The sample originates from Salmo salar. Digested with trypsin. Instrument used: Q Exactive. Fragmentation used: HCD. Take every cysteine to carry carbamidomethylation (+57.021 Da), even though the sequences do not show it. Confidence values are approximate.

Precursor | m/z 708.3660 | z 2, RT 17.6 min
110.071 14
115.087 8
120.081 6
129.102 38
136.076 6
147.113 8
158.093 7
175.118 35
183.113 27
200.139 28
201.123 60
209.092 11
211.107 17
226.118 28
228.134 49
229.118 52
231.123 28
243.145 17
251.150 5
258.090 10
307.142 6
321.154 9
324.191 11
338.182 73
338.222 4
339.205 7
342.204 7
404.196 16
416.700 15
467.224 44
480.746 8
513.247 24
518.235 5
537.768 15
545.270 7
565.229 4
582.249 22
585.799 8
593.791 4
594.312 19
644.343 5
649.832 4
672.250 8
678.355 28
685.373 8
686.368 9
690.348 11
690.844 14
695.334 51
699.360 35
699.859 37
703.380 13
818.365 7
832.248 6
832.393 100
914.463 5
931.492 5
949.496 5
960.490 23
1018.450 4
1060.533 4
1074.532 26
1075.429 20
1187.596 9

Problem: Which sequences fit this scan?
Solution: EVLNKHIDEYR (confidence 0.99)

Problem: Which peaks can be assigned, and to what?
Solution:
  832.393 y6
  338.182 y2
  201.123 a2
  229.118 b2
  695.334 y5
  228.134 internal LN
  467.224 y3
  699.859 precursor-NH3^2
  175.118 y1
  699.360 precursor-H2O^2
  200.139 internal LN-CO
  1074.532 y8
  960.490 y7
  582.249 y4
  594.312 y9^2
  211.107 b2-H2O
  243.145 internal NK
  416.700 y6^2
  537.768 y8^2
  110.071 immonium H
  703.380 b6-H2O
  324.191 b3-H2O
  321.154 y2-NH3
  480.746 y7^2
  585.799 y9-NH3^2
  342.204 b3
  158.093 y1-NH3
  136.076 immonium Y
  251.150 internal HI
  931.492 b8-H2O
  1060.533 b9-H2O
  565.229 y4-NH3

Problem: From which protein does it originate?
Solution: Apolipoprotein A-I (apoa1, P27007), residues 125 to 135 (shared; other genes: 2).

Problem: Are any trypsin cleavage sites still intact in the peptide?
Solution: 1, on the C-terminal side of K5.

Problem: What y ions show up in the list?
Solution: y1, y2, y3, y4, y5, y6, y7, y8 and y9.